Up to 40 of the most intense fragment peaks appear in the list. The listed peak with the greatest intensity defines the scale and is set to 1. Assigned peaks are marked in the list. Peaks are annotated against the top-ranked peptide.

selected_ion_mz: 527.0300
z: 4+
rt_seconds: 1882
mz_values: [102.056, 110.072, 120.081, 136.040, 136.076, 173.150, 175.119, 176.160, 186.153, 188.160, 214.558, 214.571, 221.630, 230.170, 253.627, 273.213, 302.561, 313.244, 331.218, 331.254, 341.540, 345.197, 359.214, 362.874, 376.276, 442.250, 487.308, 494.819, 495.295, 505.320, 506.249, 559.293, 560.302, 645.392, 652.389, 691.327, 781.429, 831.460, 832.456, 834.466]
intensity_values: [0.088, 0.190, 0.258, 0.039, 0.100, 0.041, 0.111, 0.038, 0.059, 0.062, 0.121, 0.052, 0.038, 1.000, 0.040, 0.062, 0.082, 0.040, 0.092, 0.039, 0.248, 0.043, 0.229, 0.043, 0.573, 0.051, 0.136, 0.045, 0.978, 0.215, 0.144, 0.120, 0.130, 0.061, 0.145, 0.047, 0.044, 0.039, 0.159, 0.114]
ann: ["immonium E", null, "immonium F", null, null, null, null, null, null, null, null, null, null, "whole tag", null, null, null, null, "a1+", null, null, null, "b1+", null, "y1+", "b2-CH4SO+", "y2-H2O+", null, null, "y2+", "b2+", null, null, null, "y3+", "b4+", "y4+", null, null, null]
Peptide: [+229.1629]-EM[+15.9949]ANM[+15.9949]K[+229.1629]EEFEK[+229.1629]
Est. probability: 0.99
Formula: C82[13C]12H152N17[15N]3O29S2
Theoretical neutral mass: 2104.0789 Da
Matched intensity: 49%
Cleavages seen: 7 of 10
Species: Mus musculus
Observed mass: 2104.091 Da

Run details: Species: Mus musculus. The sample: material: skeletal muscle. Protease for the digest: trypsin. Note that the instrument was Q Exactive HF.